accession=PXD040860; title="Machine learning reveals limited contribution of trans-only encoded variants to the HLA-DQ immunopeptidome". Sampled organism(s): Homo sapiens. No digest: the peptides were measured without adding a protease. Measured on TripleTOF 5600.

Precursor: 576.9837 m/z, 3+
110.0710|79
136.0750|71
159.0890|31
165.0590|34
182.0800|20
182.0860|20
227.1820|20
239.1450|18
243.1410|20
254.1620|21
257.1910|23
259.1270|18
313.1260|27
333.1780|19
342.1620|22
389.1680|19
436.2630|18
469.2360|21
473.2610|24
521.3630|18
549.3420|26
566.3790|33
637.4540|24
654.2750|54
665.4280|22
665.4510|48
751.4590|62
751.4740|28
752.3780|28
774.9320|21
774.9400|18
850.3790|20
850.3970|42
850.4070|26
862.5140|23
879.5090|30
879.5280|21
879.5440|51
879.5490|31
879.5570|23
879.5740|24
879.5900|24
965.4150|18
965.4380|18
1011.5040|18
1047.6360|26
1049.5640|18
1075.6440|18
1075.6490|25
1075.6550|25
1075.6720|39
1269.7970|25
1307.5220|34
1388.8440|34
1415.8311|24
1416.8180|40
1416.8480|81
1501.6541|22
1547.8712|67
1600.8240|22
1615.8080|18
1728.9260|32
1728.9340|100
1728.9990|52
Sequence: KPRAIVVDPVHGFMY - 99%
Modified residues: none | Elemental formula: C81H125N21O19S | Monoisotopic mass: 1727.9181 Da | Taxon: Homo sapiens | Order taken from the database: R3-I5, P9-V10, H11-F13
Annotated peaks:
110.0710|79 = imm. H
136.0750|71 = imm. Y
159.0890|31 = ?
165.0590|34 = ?
182.0800|20 = y1
182.0860|20 = ?
227.1820|20 = ?
239.1450|18 = ?
243.1410|20 = ?
254.1620|21 = ?
257.1910|23 = ?
259.1270|18 = ?
313.1260|27 = y2
333.1780|19 = ?
342.1620|22 = int(HGF)
389.1680|19 = ?
436.2630|18 = b4-17
469.2360|21 = ?
473.2610|24 = ?
521.3630|18 = ?
549.3420|26 = b5-17
566.3790|33 = b5
637.4540|24 = a6
654.2750|54 = y5
665.4280|22 = ?
665.4510|48 = b6
751.4590|62 = ?
751.4740|28 = ?
752.3780|28 = y13(2+)
774.9320|21 = ?
774.9400|18 = ?
850.3790|20 = ?
850.3970|42 = y7
850.4070|26 = ?
862.5140|23 = b8-17
879.5090|30 = ?
879.5280|21 = ?
879.5440|51 = b8
879.5490|31 = ?
879.5570|23 = ?
879.5740|24 = ?
879.5900|24 = ?
965.4150|18 = y8
965.4380|18 = ?
1011.5040|18 = ?
1047.6360|26 = ?
1049.5640|18 = ?
1075.6440|18 = ?
1075.6490|25 = ?
1075.6550|25 = b10
1075.6720|39 = ?
1269.7970|25 = ?
1307.5220|34 = ?
1388.8440|34 = ?
1415.8311|24 = ?
1416.8180|40 = b13
1416.8480|81 = ?
1501.6541|22 = ?
1547.8712|67 = b14
1600.8240|22 = y14
1615.8080|18 = ?
1728.9260|32 = ?
1728.9340|100 = precursor
1728.9990|52 = ?